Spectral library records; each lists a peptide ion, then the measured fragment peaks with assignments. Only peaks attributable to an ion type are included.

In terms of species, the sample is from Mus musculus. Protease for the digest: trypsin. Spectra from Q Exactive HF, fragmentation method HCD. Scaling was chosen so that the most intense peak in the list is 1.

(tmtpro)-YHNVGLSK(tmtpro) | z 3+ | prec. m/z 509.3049
136.0759 : 0.023 = imm Y
186.1241 : 0.065 = int NV-28
214.1189 : 0.033 = int NV
252.1093 : 0.090 = int HN
271.1408 : 0.018 = int NVG
303.1721 : 0.690 = b2^2
305.2146 : 0.175 = cleaved tag
351.1881 : 0.069 = b3-18^2
360.1935 : 0.812 = b3^2
409.7275 : 0.047 = b4^2
429.7256 : 0.031 = b5-17^2
438.2384 : 0.103 = b5^2
440.2831 : 0.204 = a1
451.3203 : 0.209 = y1
468.2780 : 1.000 = b1
538.3524 : 0.397 = y2
577.3423 : 0.132 = a2
605.3371 : 0.377 = b2
651.4362 : 0.059 = y3
691.3838 : 0.018 = a3
708.4577 : 0.231 = y4
719.3803 : 0.053 = b3
807.5264 : 0.027 = y5
Estimated probability: 0.99